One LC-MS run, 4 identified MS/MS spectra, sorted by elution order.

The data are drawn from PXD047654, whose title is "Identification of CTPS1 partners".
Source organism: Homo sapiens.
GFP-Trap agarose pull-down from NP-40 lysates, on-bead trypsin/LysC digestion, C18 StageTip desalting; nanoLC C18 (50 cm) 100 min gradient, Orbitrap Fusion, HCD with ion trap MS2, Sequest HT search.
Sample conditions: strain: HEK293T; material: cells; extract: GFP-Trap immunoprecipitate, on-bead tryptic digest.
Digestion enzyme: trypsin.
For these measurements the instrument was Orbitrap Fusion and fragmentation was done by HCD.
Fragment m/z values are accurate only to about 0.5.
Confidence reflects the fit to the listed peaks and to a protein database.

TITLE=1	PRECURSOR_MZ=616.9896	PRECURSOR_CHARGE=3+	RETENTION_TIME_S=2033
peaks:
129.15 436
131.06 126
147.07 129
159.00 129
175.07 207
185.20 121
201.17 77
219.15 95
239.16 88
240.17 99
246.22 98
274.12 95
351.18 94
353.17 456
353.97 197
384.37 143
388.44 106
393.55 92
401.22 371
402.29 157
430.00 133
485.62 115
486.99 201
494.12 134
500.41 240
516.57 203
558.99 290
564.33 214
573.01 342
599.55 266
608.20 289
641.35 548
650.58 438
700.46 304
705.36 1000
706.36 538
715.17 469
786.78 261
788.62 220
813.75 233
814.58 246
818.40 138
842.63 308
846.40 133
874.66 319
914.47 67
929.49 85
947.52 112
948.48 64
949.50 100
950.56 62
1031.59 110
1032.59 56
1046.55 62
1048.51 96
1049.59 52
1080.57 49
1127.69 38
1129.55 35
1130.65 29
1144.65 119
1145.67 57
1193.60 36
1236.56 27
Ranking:
1. KQDVGKFVELPGAEM(+15.99)GK | 99%
Molecular formula: C81H133N21O26S; Precursor error: +1.0 ppm; Protein's organism: Homo sapiens
Fragment ions: 129.15 -> b2^2 or y1-H2O | 147.07 -> y1 | 239.16 -> b2-H2O | 240.17 -> b2-NH3 | 351.18 -> y3 | 353.17 -> y7^2 | 500.41 -> b14^3 or a5 | 516.57 -> b9^2 | 573.01 -> b10^2 | 608.20 -> y6 | 705.36 -> y7 | 706.36 -> y7 isotope | 814.58 -> b15-H2O^2 | 818.40 -> y8 | 947.52 -> y9 | 948.48 -> y9 isotope | 1031.59 -> b9 | 1032.59 -> b9 isotope | 1046.55 -> y10 | 1127.69 -> b10-NH3 | 1144.65 -> b10 | 1145.67 -> b10 isotope | 1193.60 -> y11

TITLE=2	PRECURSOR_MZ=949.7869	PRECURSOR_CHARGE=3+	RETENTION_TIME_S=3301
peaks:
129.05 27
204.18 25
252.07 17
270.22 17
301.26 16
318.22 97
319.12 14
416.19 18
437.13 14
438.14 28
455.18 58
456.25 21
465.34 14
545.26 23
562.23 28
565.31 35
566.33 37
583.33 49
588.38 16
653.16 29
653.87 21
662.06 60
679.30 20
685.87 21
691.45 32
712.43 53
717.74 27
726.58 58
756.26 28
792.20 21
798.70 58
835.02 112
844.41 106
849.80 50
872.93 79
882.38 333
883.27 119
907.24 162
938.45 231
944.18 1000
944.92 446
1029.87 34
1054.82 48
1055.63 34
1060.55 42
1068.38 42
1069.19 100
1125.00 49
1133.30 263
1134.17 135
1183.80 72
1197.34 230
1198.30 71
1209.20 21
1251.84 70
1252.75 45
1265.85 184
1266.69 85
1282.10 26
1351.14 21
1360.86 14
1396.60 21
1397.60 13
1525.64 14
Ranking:
1. (+42.01)-ARYEEVSVSGFEEFHRAVEQHNGK | 99%
Molecular formula: C124H183N37O41; Precursor error: +0.6 ppm; Protein's organism: Homo sapiens
Fragment ions: 129.05 -> y1-H2O | 204.18 -> y2 | 270.22 -> b2 | 318.22 -> y3 | 438.14 -> y4-NH3 | 455.18 -> y4 | 456.25 -> y4 isotope | 545.26 -> b4-NH3 | 562.23 -> b4 | 565.31 -> y5-H2O | 566.33 -> y5-NH3 | 583.33 -> y5 | 662.06 -> y11^2 | 691.45 -> b5 | 712.43 -> y6 | 726.58 -> y12^2 | 844.41 -> b21^3 | 882.38 -> y8 | 883.27 -> y8 isotope | 944.18 -> p-H2O^3 | 1068.38 -> b18^2 | 1133.30 -> b19^2 | 1197.34 -> b20^2 | 1265.85 -> b21^2 | 1351.14 -> b23^2 | 1396.60 -> b12 | 1397.60 -> b12 isotope | 1525.64 -> b13

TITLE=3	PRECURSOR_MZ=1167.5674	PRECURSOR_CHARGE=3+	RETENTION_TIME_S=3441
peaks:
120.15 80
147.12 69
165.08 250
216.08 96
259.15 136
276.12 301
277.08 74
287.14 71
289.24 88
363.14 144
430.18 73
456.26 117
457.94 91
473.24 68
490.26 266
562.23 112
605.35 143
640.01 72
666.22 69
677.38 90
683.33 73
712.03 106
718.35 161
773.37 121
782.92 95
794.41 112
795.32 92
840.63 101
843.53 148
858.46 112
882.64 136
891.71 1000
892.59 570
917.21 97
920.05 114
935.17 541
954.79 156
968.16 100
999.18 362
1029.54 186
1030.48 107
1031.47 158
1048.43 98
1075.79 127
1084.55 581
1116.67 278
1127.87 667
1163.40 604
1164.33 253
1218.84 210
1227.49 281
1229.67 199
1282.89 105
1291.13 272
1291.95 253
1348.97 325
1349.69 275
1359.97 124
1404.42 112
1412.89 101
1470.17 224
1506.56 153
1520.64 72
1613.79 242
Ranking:
1. FQSQADQDQQASGLQSPPSRDLSPTLIDNSAAK | 99%
Molecular formula: C146H234N44O56; Precursor error: -0.3 ppm; Protein's organism: Homo sapiens
Fragment ions: 120.15 -> imm(F) | 147.12 -> y1 | 259.15 -> b2-NH3 | 276.12 -> b2 | 289.24 -> y3 | 363.14 -> b3 | 490.26 -> y5 | 562.23 -> b5 | 605.35 -> y6 | 677.38 -> b6 | 718.35 -> y7 | 794.41 -> y15^2 | 882.64 -> y17-H2O^2 | 891.71 -> y17^2 | 935.17 -> y18^2 | 999.18 -> y19^2 | 1029.54 -> y10 | 1030.48 -> y10 isotope | 1031.47 -> b9-NH3 | 1048.43 -> b9 | 1084.55 -> y21^2 | 1116.67 -> y11 | 1127.87 -> y22^2 | 1163.40 -> y23^2 | 1227.49 -> y24^2 or b23-H2O^2 | 1229.67 -> y12 | 1291.13 -> y25^2 | 1348.97 -> y26^2 | 1412.89 -> y27^2 | 1470.17 -> y28^2 | 1506.56 -> b28^2

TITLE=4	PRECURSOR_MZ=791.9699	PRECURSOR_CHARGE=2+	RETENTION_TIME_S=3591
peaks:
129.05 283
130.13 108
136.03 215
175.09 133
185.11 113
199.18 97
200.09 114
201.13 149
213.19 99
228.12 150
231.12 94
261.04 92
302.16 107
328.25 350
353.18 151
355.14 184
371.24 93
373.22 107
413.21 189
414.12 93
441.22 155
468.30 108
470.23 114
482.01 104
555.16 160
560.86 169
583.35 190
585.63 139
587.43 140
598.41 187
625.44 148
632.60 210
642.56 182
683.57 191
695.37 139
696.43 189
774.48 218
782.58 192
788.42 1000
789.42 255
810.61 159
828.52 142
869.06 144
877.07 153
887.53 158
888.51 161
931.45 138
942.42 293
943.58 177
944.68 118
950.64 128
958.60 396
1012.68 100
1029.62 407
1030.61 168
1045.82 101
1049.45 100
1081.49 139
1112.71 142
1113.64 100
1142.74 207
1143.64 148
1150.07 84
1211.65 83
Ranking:
1. LVDIIAAVPPQYRK | 99%
Molecular formula: C74H123N19O19; Precursor error: +0.6 ppm; Protein's organism: Homo sapiens
Fragment ions: 129.05 -> y1-H2O | 136.03 -> imm(Y) | 185.11 -> a2 | 213.19 -> b2 | 328.25 -> b3 | 441.22 -> b4 | 625.44 -> b6 | 696.43 -> b7 | 788.42 -> y6 | 789.42 -> y6 isotope | 887.53 -> y7 | 958.60 -> y8 | 1029.62 -> y9 | 1030.61 -> y9 isotope | 1142.74 -> y10 | 1143.64 -> y10 isotope